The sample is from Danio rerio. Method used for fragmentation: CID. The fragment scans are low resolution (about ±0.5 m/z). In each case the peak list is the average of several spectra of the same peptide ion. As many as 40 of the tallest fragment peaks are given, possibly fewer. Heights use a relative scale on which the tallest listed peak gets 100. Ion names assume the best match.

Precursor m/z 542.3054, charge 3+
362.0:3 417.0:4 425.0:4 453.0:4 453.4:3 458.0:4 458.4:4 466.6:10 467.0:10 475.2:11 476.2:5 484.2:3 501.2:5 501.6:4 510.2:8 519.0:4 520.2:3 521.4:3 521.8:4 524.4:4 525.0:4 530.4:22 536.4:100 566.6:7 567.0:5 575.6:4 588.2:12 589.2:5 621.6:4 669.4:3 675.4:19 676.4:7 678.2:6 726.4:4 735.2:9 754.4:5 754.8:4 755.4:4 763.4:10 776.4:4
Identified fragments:
| m/z | ion |
|---|---|
| 362.0 | y3 +NTK |
| 475.2 | y4 +L |
| 588.2 | y5 +L |
| 675.4 | y6 +S |
| 776.4 | y7 +T |
| 763.4 | y14++ |
| 466.6 | b9-H2O++ |
| 735.2 | b7 or y13++ |
| 536.4 | p-H2O+++ |
| 676.4 | y6 iso1 |
Peptide call: VGLLHSQNTSLLNTK
Match confidence: 99%
Molecular formula: C70H121N21O23; Monoisotopic mass: 1623.8944 Da; Matched intensity: 55%; Cleavages seen: 6 of 14